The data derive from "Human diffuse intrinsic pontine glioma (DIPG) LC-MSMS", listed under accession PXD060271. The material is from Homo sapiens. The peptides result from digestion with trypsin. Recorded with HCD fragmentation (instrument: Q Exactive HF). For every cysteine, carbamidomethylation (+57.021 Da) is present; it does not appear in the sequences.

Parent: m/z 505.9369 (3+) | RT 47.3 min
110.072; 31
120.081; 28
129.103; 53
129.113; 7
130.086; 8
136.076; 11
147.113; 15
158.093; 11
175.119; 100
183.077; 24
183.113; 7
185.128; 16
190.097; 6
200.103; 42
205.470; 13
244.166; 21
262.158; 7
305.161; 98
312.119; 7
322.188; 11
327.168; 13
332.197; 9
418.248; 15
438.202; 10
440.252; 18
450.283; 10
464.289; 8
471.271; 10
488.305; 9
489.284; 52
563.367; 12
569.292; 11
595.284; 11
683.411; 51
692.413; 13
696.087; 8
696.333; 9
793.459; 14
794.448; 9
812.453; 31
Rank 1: HLESAGQTEIFRK, probability 99%
Modifications: none
Monoisotopic mass: 1514.7841 Da
Error: +3.1 ppm
Matched intensity: 24%
Source protein: Spermatogenesis-defective protein 39 homolog (VIPAS39, Q9H9C1)
Protein's organism: Homo sapiens
Neutral mass: 1514.789 Da
Stretches of unproven order: H1-G6, F11-R12
Explained peaks:
110.072; 31 [immonium H]
120.081; 28 [immonium F]
129.103; 53 [y1-H2O]
129.113; 7 [immonium R]
130.086; 8 [y1-NH3]
136.076; 11 [?]
147.113; 15 [y1]
158.093; 11 [?]
175.119; 100 [?]
183.077; 24 [?]
183.113; 7 [?]
185.128; 16 [?]
190.097; 6 [?]
200.103; 42 [?]
205.470; 13 [?]
244.166; 21 [?]
262.158; 7 [?]
305.161; 98 [?]
312.119; 7 [?]
322.188; 11 [?]
327.168; 13 [?]
332.197; 9 [?]
418.248; 15 [?]
438.202; 10 [?]
440.252; 18 [?]
450.283; 10 [y3]
464.289; 8 [?]
471.271; 10 [?]
488.305; 9 [?]
489.284; 52 [?]
563.367; 12 [y4]
569.292; 11 [?]
595.284; 11 [b6]
683.411; 51 [?]
692.413; 13 [y5]
696.087; 8 [?]
696.333; 9 [?]
793.459; 14 [y6]
794.448; 9 [?]
812.453; 31 [?]